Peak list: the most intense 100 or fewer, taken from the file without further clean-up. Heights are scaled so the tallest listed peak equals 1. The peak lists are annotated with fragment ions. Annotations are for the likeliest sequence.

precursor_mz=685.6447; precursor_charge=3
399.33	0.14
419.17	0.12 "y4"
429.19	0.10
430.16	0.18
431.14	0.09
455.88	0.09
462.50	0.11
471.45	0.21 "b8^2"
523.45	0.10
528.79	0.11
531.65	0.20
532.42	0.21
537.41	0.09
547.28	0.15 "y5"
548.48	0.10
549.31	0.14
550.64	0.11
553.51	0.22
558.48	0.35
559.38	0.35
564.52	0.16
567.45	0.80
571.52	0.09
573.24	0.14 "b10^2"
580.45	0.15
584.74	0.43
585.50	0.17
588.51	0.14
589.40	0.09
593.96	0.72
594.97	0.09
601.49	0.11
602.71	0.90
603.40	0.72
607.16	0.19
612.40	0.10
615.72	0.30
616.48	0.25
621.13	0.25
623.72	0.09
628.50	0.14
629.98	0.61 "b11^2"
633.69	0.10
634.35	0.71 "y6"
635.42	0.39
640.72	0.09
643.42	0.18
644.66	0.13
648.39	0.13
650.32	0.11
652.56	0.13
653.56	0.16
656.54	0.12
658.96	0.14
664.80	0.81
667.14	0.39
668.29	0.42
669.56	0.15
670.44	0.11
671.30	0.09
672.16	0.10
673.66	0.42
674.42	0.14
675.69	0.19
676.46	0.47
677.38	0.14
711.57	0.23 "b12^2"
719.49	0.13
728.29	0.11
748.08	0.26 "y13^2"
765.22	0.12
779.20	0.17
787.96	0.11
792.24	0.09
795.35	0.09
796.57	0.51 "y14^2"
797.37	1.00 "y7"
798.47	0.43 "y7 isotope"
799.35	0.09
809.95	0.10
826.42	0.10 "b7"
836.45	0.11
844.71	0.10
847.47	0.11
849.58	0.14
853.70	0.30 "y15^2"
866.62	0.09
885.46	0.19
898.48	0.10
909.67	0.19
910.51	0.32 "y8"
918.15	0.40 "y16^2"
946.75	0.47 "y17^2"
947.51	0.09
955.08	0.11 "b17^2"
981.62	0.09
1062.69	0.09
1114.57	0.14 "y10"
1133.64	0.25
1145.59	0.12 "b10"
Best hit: YGENPHQN[+0.9840]GFLYSQSNAK
Assignment confidence: 0.95
Could also be: none close
Modified residues: deamidation on N8; Chemical formula: C90H127N25O31; Precursor error: -0.3 ppm; Matched intensity: 28%; Bonds covered: 13 of 17; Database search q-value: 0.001; From protein: Bifunctional purine biosynthesis protein PurH (purH, Q18CW0); Residues: 212-229; Protein's organism: Clostridioides difficile; Residues whose order the peaks leave open: H6-Q7, G9-F10, S15-A17

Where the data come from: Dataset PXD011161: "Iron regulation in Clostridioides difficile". Derived from Clostridioides difficile 050-P50-2011. Sample conditions: material: cells (cytoplasmic proteome); genotype: wild type; treatment: low iron; dose: 0.2 µM iron; time: exponential growth phase; medium: Clostridium difficile minimal medium (CDMM). Digestion: trypsin. Instrument: LTQ Orbitrap Elite; fragmentation: CID. MS2 resolution: low (0.5 m/z tolerance).